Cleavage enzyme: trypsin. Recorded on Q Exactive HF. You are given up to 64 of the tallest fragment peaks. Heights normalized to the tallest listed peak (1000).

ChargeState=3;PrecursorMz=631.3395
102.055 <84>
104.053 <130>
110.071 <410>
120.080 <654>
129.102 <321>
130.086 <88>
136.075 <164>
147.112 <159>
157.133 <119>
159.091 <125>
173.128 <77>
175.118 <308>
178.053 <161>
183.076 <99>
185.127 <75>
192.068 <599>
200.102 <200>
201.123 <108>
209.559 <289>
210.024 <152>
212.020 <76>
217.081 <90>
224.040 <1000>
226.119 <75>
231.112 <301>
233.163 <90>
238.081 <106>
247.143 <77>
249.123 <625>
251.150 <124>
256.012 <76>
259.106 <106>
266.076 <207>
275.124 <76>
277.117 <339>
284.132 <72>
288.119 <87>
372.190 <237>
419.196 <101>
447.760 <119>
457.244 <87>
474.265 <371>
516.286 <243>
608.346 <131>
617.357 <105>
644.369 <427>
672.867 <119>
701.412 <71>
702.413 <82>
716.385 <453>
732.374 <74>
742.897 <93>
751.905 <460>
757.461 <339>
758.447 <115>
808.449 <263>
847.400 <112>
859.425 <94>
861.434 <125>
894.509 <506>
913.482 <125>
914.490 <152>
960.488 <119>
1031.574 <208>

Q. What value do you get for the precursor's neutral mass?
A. That works out to 1890.997 Da: (m/z − 1.00728) × 3.

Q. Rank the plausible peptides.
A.
1) EFLASEALHHLGIPTTR	99%

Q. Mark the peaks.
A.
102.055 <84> a(1)
104.053 <130> ?
110.071 <410> immonium H
120.080 <654> immonium F
129.102 <321> ?
130.086 <88> ?
136.075 <164> ?
147.112 <159> ?
157.133 <119> int(LA-CO)
159.091 <125> ?
173.128 <77> ?
175.118 <308> y(1)
178.053 <161> ?
183.076 <99> ?
185.127 <75> int(LA)
192.068 <599> ?
200.102 <200> ?
201.123 <108> ?
209.559 <289> ?
210.024 <152> ?
212.020 <76> ?
217.081 <90> int(SE)
224.040 <1000> ?
226.119 <75> ?
231.112 <301> ?
233.163 <90> ?
238.081 <106> ?
247.143 <77> ?
249.123 <625> a(2)
251.150 <124> int(LH)
256.012 <76> ?
259.106 <106> b(2)-H2O
266.076 <207> ?
275.124 <76> int(HH)
277.117 <339> b(2)
284.132 <72> ?
288.119 <87> int(ASE)
372.190 <237> b(3)-H2O
419.196 <101> ?
447.760 <119> y(8)^2+
457.244 <87> y(4)-NH3
474.265 <371> y(4)
516.286 <243> y(9)^2+
608.346 <131> y(11)^2+
617.357 <105> ?
644.369 <427> y(6)
672.867 <119> y(12)^2+
701.412 <71> ?
702.413 <82> ?
716.385 <453> y(13)^2+
732.374 <74> ?
742.897 <93> y(14)-H2O^2+
751.905 <460> y(14)^2+
757.461 <339> y(7)
758.447 <115> ?
808.449 <263> y(15)^2+
847.400 <112> ?
859.425 <94> ?
861.434 <125> b(8)
894.509 <506> y(8)
913.482 <125> ?
914.490 <152> ?
960.488 <119> ?
1031.574 <208> y(9)

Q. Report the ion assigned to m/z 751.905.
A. m/z: 751.905 | Ion: y(14)^2+ | Description: the last 14 residues (ASEALHHLGIPTTR), charge 2+

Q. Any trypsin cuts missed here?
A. The peptide contains none.

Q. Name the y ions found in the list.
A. y1, y4, y6, y7, y8, y9, y11, y12, y13, y14 and y15.